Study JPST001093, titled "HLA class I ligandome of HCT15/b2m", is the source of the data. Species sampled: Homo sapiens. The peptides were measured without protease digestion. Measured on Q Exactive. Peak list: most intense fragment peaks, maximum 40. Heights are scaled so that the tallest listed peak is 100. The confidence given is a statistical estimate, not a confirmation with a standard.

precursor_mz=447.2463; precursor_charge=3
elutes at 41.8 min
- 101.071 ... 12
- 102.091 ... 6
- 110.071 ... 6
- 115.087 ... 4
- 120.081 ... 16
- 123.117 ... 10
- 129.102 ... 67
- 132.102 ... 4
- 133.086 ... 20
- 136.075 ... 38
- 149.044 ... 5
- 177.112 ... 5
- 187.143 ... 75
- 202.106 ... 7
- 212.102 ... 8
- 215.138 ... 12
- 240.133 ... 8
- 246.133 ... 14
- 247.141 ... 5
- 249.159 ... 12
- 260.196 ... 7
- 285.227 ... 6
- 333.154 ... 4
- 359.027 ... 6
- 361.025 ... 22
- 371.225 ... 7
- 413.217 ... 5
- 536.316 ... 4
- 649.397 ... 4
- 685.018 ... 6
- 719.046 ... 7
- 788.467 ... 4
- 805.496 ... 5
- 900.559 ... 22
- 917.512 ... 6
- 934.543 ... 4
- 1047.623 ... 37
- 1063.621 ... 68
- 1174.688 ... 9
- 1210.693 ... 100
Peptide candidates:
1) TLPNKSFYEKL, fairly confident
Molecular formula: C63H98N14O18; Calculated mass: 1338.7184 Da; Cleavages seen: 3 of 10; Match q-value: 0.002; Protein match: Autophagy-related protein 2 homolog B (ATG2B, Q96BY7); Position in protein: 947-957; Measured neutral mass: 1338.717 Da; Order not shown by the fragments: T1-L2, P3-E9
What each peak is: a2 at 187.143; Imm-Y at 136.075; Imm-F at 120.081; b2 at 215.138; y3-H2O at 371.225; y2 at 260.196; y1 at 132.102; b5-H2O at 536.316